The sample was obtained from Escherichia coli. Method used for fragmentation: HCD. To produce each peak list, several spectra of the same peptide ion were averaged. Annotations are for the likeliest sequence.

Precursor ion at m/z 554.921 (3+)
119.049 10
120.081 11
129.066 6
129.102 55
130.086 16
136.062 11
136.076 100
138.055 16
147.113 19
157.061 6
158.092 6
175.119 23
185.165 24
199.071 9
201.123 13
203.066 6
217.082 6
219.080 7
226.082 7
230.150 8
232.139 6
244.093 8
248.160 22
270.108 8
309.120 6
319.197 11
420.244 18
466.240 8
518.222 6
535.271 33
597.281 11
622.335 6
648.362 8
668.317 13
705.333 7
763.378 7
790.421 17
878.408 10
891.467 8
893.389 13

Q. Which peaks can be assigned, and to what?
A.
m/z 136.076: immonium Y
m/z 129.102: y1-H2O
m/z 248.160: y2
m/z 147.113: y1
m/z 420.244: y4
m/z 130.086: y1-NH3
m/z 319.197: y3
m/z 878.408: y8
m/z 199.071: internal-DT-H2O
m/z 244.093: internal-EN
m/z 648.362: y6
m/z 230.150: y2-H2O
m/z 226.082: internal-EN-H2O
m/z 763.378: y7
m/z 217.082: internal-DT
m/z 203.066: internal-SD
m/z 518.222: b4-NH3

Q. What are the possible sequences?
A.
1. YKENYSDDIDTATK | 0.99

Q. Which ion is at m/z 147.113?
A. m/z 147.113 corresponds to y1, i.e. the last residue (K), charge 1+.

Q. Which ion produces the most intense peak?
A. The ion at m/z 136.076 is immonium Y, corresponding to the immonium ion of tyrosine.

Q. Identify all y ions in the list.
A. y1, y2, y3, y4, y6, y7 and y8.